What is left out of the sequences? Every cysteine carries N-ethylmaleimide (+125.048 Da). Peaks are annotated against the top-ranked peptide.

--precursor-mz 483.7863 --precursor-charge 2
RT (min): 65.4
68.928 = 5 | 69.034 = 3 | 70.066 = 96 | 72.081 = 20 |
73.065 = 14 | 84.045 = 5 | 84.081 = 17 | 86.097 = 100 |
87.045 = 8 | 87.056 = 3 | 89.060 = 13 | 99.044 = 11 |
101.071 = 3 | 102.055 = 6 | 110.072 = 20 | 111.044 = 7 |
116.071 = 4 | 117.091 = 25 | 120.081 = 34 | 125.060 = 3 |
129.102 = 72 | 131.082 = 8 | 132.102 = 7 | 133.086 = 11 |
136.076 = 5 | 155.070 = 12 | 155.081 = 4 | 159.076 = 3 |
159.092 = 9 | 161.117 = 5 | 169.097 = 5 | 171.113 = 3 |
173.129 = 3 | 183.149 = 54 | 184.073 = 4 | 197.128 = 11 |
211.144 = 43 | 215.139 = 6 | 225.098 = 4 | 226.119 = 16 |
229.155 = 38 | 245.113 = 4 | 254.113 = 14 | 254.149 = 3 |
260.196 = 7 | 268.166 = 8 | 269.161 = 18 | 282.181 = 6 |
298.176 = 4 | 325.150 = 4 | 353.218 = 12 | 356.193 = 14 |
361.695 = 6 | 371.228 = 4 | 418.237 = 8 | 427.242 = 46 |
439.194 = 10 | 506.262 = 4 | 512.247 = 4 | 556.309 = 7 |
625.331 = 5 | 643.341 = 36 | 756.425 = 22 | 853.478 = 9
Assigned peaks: 132.102 y1, 269.161 y2, 356.193 y3, 556.309 y5, 643.341 y6, 756.425 y7, 853.478 y8, 427.242 y8 2+, 211.144 b2, 418.237 b8 2+, 625.331 y6-H2O, 183.149 a2, 225.098 internal SH, 298.176 internal PLS, 70.066 imm(P), 86.097 imm(L/I), 110.072 imm(H)
Top hit: LPLSSISHL
Confidence: near certain
Modifications: none; Precursor error: +3.6 ppm; Cleavages seen: 7 of 8; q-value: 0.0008; From protein: 32 kDa beta-galactoside-binding lectin (lec-1, P36573); Observed mass: 965.558 Da; Order not shown by the fragments: S5-I6

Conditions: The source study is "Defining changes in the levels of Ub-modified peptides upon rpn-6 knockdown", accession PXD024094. Sample organism: Caenorhabditis elegans. Sample details: material: whole worms; genotype: wild type; time: day 5 of adulthood; extract: diGly (K-ε-GG) peptide enrichment; treatment: vector RNAi (control). Cleaved with trypsin. The fragmentation method was HCD, and the measurements were made on Q Exactive HF.